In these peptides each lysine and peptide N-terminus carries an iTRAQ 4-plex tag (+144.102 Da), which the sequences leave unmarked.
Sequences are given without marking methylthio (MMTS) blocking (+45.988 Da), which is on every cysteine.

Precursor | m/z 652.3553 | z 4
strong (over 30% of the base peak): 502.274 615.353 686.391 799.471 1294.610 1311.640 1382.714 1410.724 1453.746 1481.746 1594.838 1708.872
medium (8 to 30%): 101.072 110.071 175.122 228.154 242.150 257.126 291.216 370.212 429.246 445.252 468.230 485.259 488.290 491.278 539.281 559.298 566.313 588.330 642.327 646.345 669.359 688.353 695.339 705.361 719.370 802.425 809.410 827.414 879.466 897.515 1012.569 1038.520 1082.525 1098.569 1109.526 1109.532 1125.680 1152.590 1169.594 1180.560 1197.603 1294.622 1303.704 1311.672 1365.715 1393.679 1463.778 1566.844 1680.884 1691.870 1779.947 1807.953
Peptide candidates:
#1 REEERPGGAANVALNVLALGAQAR (prob. 99%)
Mods: only the fixed ones
Chemical formula: C107[13C]3H188N37[15N]O35
Theoretical neutral mass: 2605.4170 Da
Precursor mass error: -9.6 ppm
Share of listed intensity explained: 69%
Bonds covered: 13 of 23
Interpreted peaks: imm Q 101.072, y1 175.122, internal-ALG 242.150, internal-AAN 257.126, y4 445.252, y5 502.274, b3 559.298, y6 615.353, y7-NH3 669.359, y7 686.391, y8 799.471, b5-NH3 827.414, b8-NH3 1038.520, b9-NH3 1109.532, y11 1125.680, b10-NH3 1180.560, b10 1197.603, b11-NH3 1294.622, prec²⁺ 1303.704, b11 1311.640, a12 1382.714, b12-NH3 1393.679, b12 1410.724, b13 1481.746, a14 1566.844, b14 1594.838, a15 1680.884, b15-NH3 1691.870, b15 1708.872, a16 1779.947, b16 1807.953

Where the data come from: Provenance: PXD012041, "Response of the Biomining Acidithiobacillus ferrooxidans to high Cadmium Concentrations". Species of origin: Acidithiobacillus ferrooxidans ATCC 53993. Recorded for this sample: strain: ATCC 53993; material: cells; itraq mix: control (114), adapted to 100 mM CdSO4 (115), 60 min shock in 75 mM CdSO4 (116). The proteins had been digested by trypsin. The instrument in this experiment was TripleTOF 5600.